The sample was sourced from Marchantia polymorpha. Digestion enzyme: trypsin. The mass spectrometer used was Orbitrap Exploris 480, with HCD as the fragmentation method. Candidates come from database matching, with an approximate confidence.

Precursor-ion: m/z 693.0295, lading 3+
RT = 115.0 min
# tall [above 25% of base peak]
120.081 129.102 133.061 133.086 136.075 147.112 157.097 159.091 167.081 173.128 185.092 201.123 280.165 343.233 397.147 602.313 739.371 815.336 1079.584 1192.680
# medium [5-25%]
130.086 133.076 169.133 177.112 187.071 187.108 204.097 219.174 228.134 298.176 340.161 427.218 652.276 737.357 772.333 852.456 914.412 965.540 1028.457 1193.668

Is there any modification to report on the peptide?
No, none to report.

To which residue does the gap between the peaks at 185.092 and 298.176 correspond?
The step is 113.084; leucine or isoleucine (L/I) has residue mass 113.084 and matches it.

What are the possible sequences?
PSLETEDLLNLLHGSDPVK
Match probability: 99%

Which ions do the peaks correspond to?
{"129.102": "y1-H2O", "130.086": "y1-NH3", "147.112": "y1", "157.097": "a2", "167.081": "b2-H2O", "173.128": "int SL-CO", "185.092": "b2", "201.123": "int SL", "228.134": "int LN", "280.165": "b3-H2O", "298.176": "b3", "343.233": "y3", "397.147": "int HGSD", "427.218": "b4", "602.313": "y6", "739.371": "y7", "772.333": "b7", "852.456": "y8", "965.540": "y9", "1079.584": "y10"}